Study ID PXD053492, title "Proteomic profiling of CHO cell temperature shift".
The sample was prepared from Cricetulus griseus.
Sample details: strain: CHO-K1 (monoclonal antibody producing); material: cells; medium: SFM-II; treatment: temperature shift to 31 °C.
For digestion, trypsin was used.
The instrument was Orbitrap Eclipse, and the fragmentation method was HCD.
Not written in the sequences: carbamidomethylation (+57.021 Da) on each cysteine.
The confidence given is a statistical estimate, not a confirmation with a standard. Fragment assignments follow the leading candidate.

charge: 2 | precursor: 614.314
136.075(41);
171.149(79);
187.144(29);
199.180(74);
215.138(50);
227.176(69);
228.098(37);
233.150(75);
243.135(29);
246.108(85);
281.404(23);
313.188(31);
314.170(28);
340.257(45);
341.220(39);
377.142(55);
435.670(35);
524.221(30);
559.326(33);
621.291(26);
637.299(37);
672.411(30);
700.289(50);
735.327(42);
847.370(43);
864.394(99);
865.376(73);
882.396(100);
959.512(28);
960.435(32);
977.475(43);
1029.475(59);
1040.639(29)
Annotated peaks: 233.150 y2 | 246.108 b3 | 621.291 b6 | 735.327 b7 | 882.396 b8 | 215.138 y2-H2O | 228.098 b3-H2O | 864.394 b8-H2O | 865.376 b8-NH3 | 977.475 b9-H2O | 377.142 int. FDN
Proposed peptide: SGTIFDNFLIT (prob. 99%)
Mods: none; Monoisotopic mass: 1226.6183 Da; Intensity explained: 43%; Cleavages seen: 5 of 10; Precursor neutral mass: 1226.613 Da